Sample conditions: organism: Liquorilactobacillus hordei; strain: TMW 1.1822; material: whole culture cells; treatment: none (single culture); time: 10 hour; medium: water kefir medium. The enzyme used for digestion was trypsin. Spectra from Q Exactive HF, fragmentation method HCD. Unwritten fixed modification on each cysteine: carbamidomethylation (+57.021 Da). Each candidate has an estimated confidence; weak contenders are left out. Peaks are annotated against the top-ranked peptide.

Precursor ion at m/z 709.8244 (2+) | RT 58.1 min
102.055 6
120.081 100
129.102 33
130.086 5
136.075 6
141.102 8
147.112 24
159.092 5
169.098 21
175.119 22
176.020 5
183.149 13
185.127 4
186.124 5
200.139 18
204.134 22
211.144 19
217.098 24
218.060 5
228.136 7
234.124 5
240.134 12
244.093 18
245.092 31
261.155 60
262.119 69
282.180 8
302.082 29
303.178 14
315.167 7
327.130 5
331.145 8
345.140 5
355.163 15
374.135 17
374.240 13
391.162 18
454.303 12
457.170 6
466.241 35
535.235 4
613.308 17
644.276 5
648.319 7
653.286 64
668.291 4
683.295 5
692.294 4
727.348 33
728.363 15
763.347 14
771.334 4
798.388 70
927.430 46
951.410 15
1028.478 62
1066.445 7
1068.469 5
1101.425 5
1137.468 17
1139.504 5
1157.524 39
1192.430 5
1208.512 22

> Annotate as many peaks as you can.
y1 at 175.119, y2 at 303.178, y3 at 466.241, y4 at 613.308, y5 at 727.348, y6 at 798.388, y7 at 927.430, y8 at 1028.478, y9 at 1157.524, b2 at 262.119, b3 at 391.162, b6 at 692.294, y9-H2O at 1139.504, b2-NH3 at 245.092, b3-NH3 at 374.135, a2 at 234.124, internal-NE at 244.093, internal-NET-H2O at 327.130, internal-NET at 345.140, imm(E) at 102.055, imm(F) at 120.081, imm(Y) at 136.075

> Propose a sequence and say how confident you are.
#1 FNETEANFYQR | 0.90

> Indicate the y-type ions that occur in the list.
y1, y2, y3, y4, y5, y6, y7, y8 and y9.

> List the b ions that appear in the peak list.
b2, b3 and b6.